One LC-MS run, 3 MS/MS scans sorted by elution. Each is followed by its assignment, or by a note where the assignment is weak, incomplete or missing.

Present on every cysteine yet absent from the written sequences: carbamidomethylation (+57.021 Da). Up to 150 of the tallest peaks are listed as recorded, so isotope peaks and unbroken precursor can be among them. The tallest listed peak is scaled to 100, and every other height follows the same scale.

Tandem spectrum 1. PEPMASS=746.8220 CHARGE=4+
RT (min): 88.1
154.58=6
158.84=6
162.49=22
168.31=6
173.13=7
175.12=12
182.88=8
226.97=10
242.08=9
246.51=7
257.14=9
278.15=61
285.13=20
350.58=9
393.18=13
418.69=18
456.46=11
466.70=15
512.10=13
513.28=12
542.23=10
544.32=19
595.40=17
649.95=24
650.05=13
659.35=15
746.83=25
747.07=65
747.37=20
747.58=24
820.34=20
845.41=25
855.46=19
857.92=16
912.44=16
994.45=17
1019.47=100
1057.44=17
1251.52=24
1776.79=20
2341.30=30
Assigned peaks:
278.15 → y(2)
393.18 → y(3)
1057.44 → y(8)
1251.52 → y(10)
285.13 → b(2)
542.23 → b(4)
466.70 → b(7)++
257.14 → a(2)
746.83 → prec++++
Peptide candidates:
1) HFEQM(ox)KDDSIVCNIGHFDCEIDMK - highly likely, 90%
Chemical formula: C125H190N34O43S4
Intensity explained: 24%
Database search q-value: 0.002
Order not shown by the fragments: H1-F2, E3-Q4, M5-D7, D8-I14, G15-H16, F17-I21, M23-K24

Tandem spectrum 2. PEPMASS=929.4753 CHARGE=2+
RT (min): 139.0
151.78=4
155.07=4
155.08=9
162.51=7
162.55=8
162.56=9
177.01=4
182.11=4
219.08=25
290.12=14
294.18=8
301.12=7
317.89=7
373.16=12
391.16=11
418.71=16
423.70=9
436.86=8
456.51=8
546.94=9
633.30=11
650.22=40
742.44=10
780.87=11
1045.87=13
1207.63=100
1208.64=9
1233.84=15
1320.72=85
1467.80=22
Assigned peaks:
294.18 → y(2)
1207.63 → y(11)
1320.72 → y(12)
1467.80 → y(13)
219.08 → b(2)
290.12 → b(3)
391.16 → b(4)
373.16 → b(4)-H2O
633.30 → b(6)-H2O
1208.64 → y(11) isotope
Peptide candidates:
1) MSATFIGNSTAIQELFK - about even, 55%
2) M(ox)AATFIGNSTAIQELFK - less likely, 35%

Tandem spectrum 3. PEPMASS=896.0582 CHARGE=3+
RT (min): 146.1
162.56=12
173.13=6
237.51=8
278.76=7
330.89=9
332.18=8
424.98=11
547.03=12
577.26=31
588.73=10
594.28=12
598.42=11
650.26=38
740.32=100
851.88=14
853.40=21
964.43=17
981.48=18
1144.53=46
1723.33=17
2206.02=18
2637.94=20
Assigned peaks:
577.26 → y(5)
740.32 → y(6)
853.40 → y(7)
1144.53 → y(9)
964.43 → y(8)-NH3
Peptide candidates:
1) NENSNENYTTDFIYQLYSEEGR - about even, 60%

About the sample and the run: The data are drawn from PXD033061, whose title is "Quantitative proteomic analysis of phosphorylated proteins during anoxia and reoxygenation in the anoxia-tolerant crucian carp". The sample was taken from Carassius carassius. Sample conditions: material: brain; extract: phosphopeptides (TiO2 enrichment). Digestion enzyme: trypsin. What were the spectra measured on? Q Exactive.